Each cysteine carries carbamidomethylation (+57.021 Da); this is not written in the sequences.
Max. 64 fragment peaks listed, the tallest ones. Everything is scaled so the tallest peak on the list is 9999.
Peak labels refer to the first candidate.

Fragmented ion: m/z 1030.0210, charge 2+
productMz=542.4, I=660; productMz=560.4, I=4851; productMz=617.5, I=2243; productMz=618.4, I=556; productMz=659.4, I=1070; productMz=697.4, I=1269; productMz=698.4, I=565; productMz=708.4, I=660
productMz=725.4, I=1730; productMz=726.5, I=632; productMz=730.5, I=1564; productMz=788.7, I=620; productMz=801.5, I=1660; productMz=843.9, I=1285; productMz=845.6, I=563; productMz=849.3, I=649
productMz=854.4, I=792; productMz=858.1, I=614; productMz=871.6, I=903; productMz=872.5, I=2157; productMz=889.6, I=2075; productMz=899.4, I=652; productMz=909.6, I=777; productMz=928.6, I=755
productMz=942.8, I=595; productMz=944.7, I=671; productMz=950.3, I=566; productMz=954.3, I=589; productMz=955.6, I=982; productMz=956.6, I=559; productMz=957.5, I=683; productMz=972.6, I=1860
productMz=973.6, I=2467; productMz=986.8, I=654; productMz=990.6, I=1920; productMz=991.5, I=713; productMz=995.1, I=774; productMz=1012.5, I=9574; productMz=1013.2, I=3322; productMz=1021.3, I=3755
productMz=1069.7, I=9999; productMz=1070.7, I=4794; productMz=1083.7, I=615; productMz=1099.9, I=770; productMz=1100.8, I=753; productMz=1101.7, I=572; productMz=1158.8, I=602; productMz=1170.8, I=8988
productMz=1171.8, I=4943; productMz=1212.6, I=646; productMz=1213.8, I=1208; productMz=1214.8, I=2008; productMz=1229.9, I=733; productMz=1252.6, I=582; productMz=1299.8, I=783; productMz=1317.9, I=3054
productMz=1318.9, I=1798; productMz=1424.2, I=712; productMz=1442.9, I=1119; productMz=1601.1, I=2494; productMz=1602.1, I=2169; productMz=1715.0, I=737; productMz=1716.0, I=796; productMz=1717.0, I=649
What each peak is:
y9: 1069.7
y10: 1170.8
y10 isotope: 1171.8
y9 isotope: 1070.7
precursor-H2O 2+: 1021.3
y11: 1317.9
y13: 1601.1
b8-NH3: 973.6
y5: 617.5
y13 isotope: 1602.1
b7-NH3: 872.5
b7: 889.6
b8: 990.6
b8-H2O or y8: 972.6
y11 isotope: 1318.9
b6-NH3: 725.4
y6: 730.5
b12: 1442.9
y11 2+: 659.4
y8-NH3: 955.6
b7-H2O: 871.6
y14 isotope: 1716.0
y11-H2O: 1299.8
y14: 1715.0
b8 isotope: 991.5
b6-NH3 isotope: 726.5
y14 2+: 858.1
y8-NH3 isotope: 956.6
y5 isotope: 618.4
Possible identities: {"QTDNPWFTPELITNVQR": "99%"}
Mass error: +5.0 ppm; Explained intensity: 61%; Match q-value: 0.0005; Organism: Bacillus subtilis; Peptide ends: one end was not made by the enzyme; Order not fixed by the main ion series: Q1-D3, P5-W6, P9-L11, T13-R17

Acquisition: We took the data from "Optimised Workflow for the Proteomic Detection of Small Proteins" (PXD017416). Organism of origin: Bacillus subtilis subsp. subtilis str. 168. Sample details: strain: 168 trp+; material: cells; extract: trypsin digest; method: LTQ Orbitrap Elite, CID. The proteins were cleaved with trypsin. Acquired with CID fragmentation. Expect fragment mass errors of up to 0.5 m/z.